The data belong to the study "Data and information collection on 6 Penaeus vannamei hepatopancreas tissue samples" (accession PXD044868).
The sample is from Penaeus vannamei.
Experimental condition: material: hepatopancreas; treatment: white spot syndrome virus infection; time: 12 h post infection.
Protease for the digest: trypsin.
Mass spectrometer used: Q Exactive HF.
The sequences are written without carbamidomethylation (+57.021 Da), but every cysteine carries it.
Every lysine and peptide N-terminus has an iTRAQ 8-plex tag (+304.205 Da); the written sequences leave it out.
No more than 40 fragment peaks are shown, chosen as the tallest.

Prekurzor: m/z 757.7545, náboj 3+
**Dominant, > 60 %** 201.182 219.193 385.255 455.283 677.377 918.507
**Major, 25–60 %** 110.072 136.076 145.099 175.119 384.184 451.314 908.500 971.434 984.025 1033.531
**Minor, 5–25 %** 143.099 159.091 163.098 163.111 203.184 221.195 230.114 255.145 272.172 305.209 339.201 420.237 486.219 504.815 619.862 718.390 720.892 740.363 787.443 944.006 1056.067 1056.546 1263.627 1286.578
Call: GKDVTEN(+0.98)SIFADLPR [confident]
Elemental formula: C86[13C]14H163N25[15N]2O32
Calculated monoisotopic mass: 2270.2368 Da
Mass error: +2.1 ppm
Explained intensity: 46%
Backbone bonds with an ion: 9 of 14
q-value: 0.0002
From protein: Cysteine--tRNA ligase, cytoplasmic (C7M84_014394, A0A3R7QHD6)
Position in protein: 192-206
Organism: Penaeus vannamei
Order taken from the database: G1-D3, T5-E6, F10-D12
Identified fragments:
- y1 +R, 175.12
- y2 +P, 272.17
- y3 +L, 385.26
- y6 +FAD, 718.39
- y8 +SI, 918.51
- y9 +N(+0.98), 1033.53
- y11 +TE, 1263.63
- b3^2 +GKD, 455.28
- b4^2 +V, 504.82
- b6^2 +TE, 619.86
- b7^2 +N(+0.98), 677.38
- b8^2 +S, 720.89
- b12^2, 944.01
- y2-NH3, 255.15